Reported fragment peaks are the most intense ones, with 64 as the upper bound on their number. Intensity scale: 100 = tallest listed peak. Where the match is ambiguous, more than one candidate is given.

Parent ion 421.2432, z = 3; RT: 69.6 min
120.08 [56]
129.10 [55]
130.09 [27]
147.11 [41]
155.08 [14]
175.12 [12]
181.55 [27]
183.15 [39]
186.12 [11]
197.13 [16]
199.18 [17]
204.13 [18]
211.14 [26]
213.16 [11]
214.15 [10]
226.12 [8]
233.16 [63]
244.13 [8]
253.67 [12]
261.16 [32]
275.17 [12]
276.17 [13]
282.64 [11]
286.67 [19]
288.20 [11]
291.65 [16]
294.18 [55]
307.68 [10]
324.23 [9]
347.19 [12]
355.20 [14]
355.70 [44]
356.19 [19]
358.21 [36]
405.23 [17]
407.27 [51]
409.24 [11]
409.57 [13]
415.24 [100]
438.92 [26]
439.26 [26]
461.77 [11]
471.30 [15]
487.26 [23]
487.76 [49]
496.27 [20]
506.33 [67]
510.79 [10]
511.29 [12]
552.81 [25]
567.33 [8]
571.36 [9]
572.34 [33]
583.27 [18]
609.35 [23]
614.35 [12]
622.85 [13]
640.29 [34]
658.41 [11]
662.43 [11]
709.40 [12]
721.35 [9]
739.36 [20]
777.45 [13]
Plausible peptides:
1. QLDKDGVVLFK | secure
Modified residues: none
Precursor error: -0.0 ppm
Intensity explained: 43%
Bond coverage: 8 of 10
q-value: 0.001
Source protein: Protein disulfide-isomerase (P4hb, P09103)
Species: Mus musculus
Interpreted peaks: y1 = 147.11; y2 = 294.18; y3 = 407.27; y3(2+) = 204.13; y4 = 506.33; y4(2+) = 253.67; y6 = 662.43; y7 = 777.45; y9(2+) = 510.79; y10(2+) = 567.33; y1-H2O = 129.10; y1-NH3 = 130.09; y2-H2O = 276.17; b5-NH3 = 583.27; b5-H2O(2+) = 291.65; b6-NH3 = 640.29; b7-NH3 = 739.36; a2 = 214.15; parent-H2O(3+) = 415.24; immonium F = 120.08; y9(2+)+i = 511.29

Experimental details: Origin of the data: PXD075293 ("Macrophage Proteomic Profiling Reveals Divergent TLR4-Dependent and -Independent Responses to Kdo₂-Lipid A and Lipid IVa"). Sample from Mus musculus. Experimental condition: strain: immortalized bone-marrow-derived macrophages (iBMDM); material: cells; genotype: wild type; treatment: Pam3CSK4 priming then transfected Kdo2-lipid A (double stimulation); time: 6 h priming then 24 h transfection. The protease used was trypsin. MS2 spectra: HCD, acquired on LTQ Orbitrap Elite.